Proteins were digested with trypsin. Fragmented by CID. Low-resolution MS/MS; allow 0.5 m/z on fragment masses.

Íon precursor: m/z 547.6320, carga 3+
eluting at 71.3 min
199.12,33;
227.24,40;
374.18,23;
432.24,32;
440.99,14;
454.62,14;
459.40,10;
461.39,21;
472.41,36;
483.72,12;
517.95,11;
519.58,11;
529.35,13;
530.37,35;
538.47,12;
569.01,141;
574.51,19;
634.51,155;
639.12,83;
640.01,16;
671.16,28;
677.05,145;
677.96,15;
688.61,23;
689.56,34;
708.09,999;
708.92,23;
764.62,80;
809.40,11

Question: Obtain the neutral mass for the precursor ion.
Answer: 1639.874 Da, from (m/z − 1.00728) × 3.

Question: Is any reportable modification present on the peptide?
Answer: No.

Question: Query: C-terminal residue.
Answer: R, arginine.

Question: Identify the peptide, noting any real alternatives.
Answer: ILFMGIEHPDISLR
Certainty: 0.99

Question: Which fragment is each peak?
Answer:
a2 199.12
b2 227.24
b3 374.18
y12+++ 472.41
y10++ 569.01
y11++ 634.51
b12++ 677.05
y12++ 708.09
y13++ 764.62

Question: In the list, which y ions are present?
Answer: y10, y11, y12 and y13.

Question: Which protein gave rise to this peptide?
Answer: Condensation domain-containing protein (SAMN02745229_02180, A0A1M5ZDZ8, Butyrivibrio fibrisolvens), residues 442 to 455.

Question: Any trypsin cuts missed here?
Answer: No missed sites.